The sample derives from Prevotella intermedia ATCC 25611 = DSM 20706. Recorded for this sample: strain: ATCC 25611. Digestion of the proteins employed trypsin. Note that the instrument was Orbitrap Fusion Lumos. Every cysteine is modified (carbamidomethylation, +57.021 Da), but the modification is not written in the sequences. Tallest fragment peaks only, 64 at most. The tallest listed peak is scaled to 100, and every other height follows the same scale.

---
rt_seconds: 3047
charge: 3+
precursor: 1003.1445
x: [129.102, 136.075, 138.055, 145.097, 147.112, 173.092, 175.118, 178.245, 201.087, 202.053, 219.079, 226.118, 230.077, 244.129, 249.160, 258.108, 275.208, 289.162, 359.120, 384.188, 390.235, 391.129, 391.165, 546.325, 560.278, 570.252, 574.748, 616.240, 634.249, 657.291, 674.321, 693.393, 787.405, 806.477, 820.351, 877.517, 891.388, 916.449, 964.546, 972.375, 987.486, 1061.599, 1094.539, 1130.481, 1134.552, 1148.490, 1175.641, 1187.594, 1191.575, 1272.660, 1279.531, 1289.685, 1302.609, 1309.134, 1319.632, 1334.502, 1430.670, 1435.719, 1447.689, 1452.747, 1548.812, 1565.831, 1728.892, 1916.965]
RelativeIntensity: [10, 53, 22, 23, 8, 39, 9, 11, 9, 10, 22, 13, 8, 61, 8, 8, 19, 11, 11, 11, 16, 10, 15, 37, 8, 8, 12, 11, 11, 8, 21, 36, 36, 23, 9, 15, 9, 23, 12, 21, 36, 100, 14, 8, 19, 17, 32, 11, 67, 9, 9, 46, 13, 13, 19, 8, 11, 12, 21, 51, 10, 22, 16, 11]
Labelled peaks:
- 147.112: y1 +K
- 275.208: y2 +K
- 390.235: y3 +D
- 546.325: y5 +GV
- 693.393: y6 +F
- 806.477: y7 +L
- 877.517: y8 +A
- 964.546: y9 +S
- 1061.599: y10 +P
- 1175.641: y11 +N
- 1289.685: y12 +N
- 1452.747: y13 +Y
- 1565.831: y14 +L
- 1728.892: y15 +Y
- 1916.965: y17 +GM
- 1094.539: y20++ +AAE
- 1187.594: y22++ +SV
- 1309.134: y25++ +GN[+0.9840]A
- 173.092: b2 +TA
- 244.129: b3 +A
- 391.165: b4 +M[+15.9949]
- 634.249: b7 +GN[+0.9840]A
- 820.351: b9 +SV
- 891.388: b10 +A
- 1148.490: b13 +AEG
- 1279.531: b14 +M
- 129.102: y1-H2O
- 1272.660: y12-NH3
- 1435.719: y13-NH3
- 1548.812: y14-NH3
- 226.118: b3-H2O
- 384.188: b5-CH4SO
- 570.252: b7-CH4SO
- 616.240: b7-H2O
- 1130.481: b13-H2O
- 145.097: a2
- 201.087: AE internal
- 219.079: AM[+15.9949] internal
- 258.108: AEG internal
- 391.129: AM[+15.9949]GN[+0.9840] internal
- 136.075: imm(Y)
Interpretation: TAAM[+15.9949]GN[+0.9840]ASVAAEGMYLYNNPSALFGVDKK
Confidence: fairly high
Modified residues: oxidation on M4 and deamidation on N6; Formula: C131H203N33O44S2; Precursor neutral mass: 3006.412 Da